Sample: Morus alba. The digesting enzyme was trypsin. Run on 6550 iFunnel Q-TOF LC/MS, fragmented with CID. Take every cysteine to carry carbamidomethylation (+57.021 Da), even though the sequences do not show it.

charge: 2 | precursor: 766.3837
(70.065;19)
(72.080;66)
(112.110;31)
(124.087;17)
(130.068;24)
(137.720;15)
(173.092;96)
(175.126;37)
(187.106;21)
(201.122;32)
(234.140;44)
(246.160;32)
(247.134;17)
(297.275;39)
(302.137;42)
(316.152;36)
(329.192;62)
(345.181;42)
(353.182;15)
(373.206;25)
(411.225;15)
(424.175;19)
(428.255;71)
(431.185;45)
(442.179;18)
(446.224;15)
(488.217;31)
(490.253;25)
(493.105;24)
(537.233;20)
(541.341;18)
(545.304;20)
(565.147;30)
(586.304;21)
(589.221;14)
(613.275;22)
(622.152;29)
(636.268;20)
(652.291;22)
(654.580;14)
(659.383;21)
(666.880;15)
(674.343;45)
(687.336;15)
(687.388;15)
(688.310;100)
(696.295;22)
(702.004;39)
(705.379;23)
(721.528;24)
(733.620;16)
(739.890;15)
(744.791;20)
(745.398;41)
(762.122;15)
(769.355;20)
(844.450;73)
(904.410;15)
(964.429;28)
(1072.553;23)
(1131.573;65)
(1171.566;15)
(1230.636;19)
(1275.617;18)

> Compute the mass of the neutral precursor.
Mass (neutral) 1530.753 Da, computed as (m/z − 1.00728) × 2.

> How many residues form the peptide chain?
Number of residues: 15.

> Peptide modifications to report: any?
No, none to report.

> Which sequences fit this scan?
- SAVSDEVVAEVEAAR [99%]

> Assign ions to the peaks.
72.080: immonium V; 246.160: y2; 345.181: b4; 545.304: y5; 674.343: y6; 687.336: y13++; 688.310: b7; 745.398: y7; 844.450: y8; 1072.553: y10

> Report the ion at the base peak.
That's b7 at m/z 688.310, in other words the first 7 residues (SAVSDEV), charge 1+.